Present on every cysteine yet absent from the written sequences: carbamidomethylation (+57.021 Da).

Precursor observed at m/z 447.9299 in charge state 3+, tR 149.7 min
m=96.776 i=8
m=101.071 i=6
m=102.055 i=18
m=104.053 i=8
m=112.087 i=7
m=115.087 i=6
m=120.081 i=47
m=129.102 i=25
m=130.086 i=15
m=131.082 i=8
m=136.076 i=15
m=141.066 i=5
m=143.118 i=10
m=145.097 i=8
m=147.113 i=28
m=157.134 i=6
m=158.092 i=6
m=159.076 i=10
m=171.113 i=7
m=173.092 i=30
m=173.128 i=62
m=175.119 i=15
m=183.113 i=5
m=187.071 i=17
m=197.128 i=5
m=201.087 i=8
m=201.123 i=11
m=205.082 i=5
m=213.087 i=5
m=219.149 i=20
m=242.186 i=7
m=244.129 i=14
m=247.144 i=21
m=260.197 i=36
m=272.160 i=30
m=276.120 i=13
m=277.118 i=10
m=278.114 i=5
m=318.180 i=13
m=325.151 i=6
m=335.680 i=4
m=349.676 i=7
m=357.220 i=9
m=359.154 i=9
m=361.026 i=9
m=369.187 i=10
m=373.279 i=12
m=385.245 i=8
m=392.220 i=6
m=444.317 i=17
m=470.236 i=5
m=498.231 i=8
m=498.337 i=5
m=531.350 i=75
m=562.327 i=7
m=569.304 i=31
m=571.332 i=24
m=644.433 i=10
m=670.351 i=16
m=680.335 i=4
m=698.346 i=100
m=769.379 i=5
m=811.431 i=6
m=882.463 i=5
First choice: [+42.0106]-DIRAAEISAILK - very high
Modified residues: acetylation on the N-terminus | Elemental formula: C59H104N16O19 | Calculated mass: 1340.7664 Da | Error: +1.1 ppm | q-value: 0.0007 | Neutral mass: 1340.768 Da | Residues the ladder does not order: D1-A5
Matched peaks:
* 102.06 = immonium E
* 112.09 = immonium R-NH3
* 129.10 = y1-H2O
* 130.09 = y1-NH3
* 147.11 = y1
* 242.19 = y2-H2O
* 260.20 = y2
* 272.16 = int ISA
* 349.68 = b6++
* 373.28 = y3
* 385.25 = int ISAI
* 444.32 = y4
* 531.35 = y5
* 569.30 = b5
* 644.43 = y6
* 670.35 = a6
* 680.34 = b6-H2O
* 698.35 = b6
* 811.43 = b7

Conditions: The proteins were cleaved with trypsin. The mass spectrometer used was Q Exactive, with HCD as the fragmentation method.